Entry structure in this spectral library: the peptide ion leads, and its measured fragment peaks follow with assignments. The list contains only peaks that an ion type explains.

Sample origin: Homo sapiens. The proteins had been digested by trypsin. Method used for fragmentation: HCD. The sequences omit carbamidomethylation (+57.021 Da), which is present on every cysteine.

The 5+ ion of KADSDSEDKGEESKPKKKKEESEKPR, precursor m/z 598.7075
400.268,33 (y3)
495.294,37 (y12^3+)
500.198,16 (b5-NH3)
517.228,27 (b5)
565.813,35 (y9^2+)
566.999,31 (y14^3+)
567.338,36 (y14^3+ isotope)
587.229,16 (b6-NH3)
595.107,30 (precursor-H2O^5+)
595.305,46 (precursor-NH3^5+)
595.503,75 (precursor-NH3^5+ isotope)
595.701,78 (precursor-NH3^5+ 2nd isotope)
595.906,43 (precursor-NH3^5+ 3rd isotope)
616.342,34 (y5)
629.859,27 (y10^2+)
672.040,42 (y17^3+)
672.371,71 (y17^3+ isotope)
733.428,17 (y12-H2O^2+)
742.434,100 (y12^2+)
745.384,22 (y6)
753.081,23 (y19^3+)
825.105,24 (y21^3+)
848.331,23 (b8)
874.433,31 (y7)
930.808,23 (y24^3+)
1002.528,34 (y8)
Confidence in the match: 99%

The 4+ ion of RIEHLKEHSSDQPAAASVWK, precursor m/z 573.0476
101.071,23 (Imm-Q)
102.056,24 (Imm-E)
110.072,66 (Imm-H)
112.088,6 (Imm-R-NH3)
129.103,100 (y1-H2O)
130.086,15 (y1-NH3)
147.113,24 (y1)
159.092,29 (Imm-W)
240.134,8 (int PAA)
333.193,30 (y2)
399.235,17 (b3)
415.232,6 (y8^2+)
444.893,6 (b11^3+)
487.580,8 (b12^3+)
519.292,6 (y4)
522.294,8 (b8^2+)
536.294,22 (b4)
600.316,6 (b10-H2O^2+)
649.381,6 (b5)
661.369,29 (y6)
666.838,25 (b11^2+)
721.856,6 (b12-H2O^2+)
722.355,14 (b12-NH3^2+)
730.868,26 (b12^2+)
732.396,18 (y7)
829.459,7 (y8)
Confidence in the match: 99%

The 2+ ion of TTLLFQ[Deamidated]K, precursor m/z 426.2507
120.083,16 (Imm-F)
129.104,20 (y1-H2O)
130.088,75 (y1-NH3)
147.115,24 (y1)
175.110,59 (a2)
185.095,21 (b2-H2O)
187.147,17 (int TL-CO)
197.131,7 (int TL-H2O)
199.183,12 (int LL-CO)
203.105,38 (b2)
215.142,13 (int TL)
227.179,16 (int LL)
233.167,7 (int LF-CO)
249.127,6 (int FQ[Deamidated]-CO)
258.148,27 (y2-H2O)
261.163,12 (int LF)
276.159,31 (y2)
277.121,12 (int FQ[Deamidated])
298.180,15 (b3-H2O)
316.191,1 (b3)
328.228,16 (int TLL)
374.249,9 (int LLF)
390.206,4 (int LFQ[Deamidated])
405.219,1 (y3-H2O)
411.265,1 (b4-H2O)
423.229,64 (y3)
475.301,3 (int TLLF)
503.292,5 (int LLFQ[Deamidated])
536.316,61 (y4)
649.401,100 (y5)
732.436,4 (y6-H2O)
750.451,28 (y6)
Confidence in the match: 99%

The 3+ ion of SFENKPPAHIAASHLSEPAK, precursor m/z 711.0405
110.072,37 (Imm-H)
120.082,17 (Imm-F)
129.103,52 (y1-H2O)
130.087,12 (y1-NH3)
147.114,18 (y1)
169.098,6 (int PA)
201.125,5 (y2-NH3)
207.114,100 (a2)
218.152,7 (y2)
226.085,6 (int EN-H2O)
235.109,35 (b2)
243.147,10 (int NK)
244.094,6 (int EN)
251.152,6 (int HI)
315.205,45 (y3)
364.152,8 (b3)
403.212,8 (int PPAH)
426.239,5 (y4-H2O)
504.752,16 (b9^2+)
531.281,12 (y5)
644.368,7 (y6)
754.412,5 (y15-H2O^2+)
763.414,61 (y15^2+)
781.421,5 (y7)
868.459,7 (y8)
871.435,10 (b8)
939.495,9 (y9)
940.500,9 (y18-NH3^2+)
1008.489,5 (b9)
1010.531,22 (y10)
1123.625,8 (y11)
Confidence in the match: 99%